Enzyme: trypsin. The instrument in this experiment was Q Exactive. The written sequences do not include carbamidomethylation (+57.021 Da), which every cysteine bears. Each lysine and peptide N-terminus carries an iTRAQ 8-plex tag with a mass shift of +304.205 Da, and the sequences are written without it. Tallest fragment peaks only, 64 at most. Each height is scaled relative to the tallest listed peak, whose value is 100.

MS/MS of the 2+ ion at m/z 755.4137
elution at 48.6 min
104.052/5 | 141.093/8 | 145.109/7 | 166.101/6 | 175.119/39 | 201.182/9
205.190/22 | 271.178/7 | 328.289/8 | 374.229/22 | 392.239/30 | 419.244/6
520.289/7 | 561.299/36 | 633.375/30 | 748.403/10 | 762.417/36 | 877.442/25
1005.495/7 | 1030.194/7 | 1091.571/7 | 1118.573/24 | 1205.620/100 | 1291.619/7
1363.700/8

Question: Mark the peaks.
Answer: 175.119 = y_1 +R | 419.244 = y_3 +ML | 520.289 = y_4 +T | 762.417 = y_6 +EL | 1005.495 = y_8 +QD | 1118.573 = y_9 +L | 392.239 = b_1 +S | 633.375 = b_3 +LQ | 748.403 = b_4 +D | 877.442 = b_5 +E | 1091.571 = b_7 +LT | 271.178 = y_2-NH3 | 1205.620 = b_8-NH3 | 104.052 = imm(M)

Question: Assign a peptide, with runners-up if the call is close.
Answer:
1. SLQDELTMLR [high, 99%]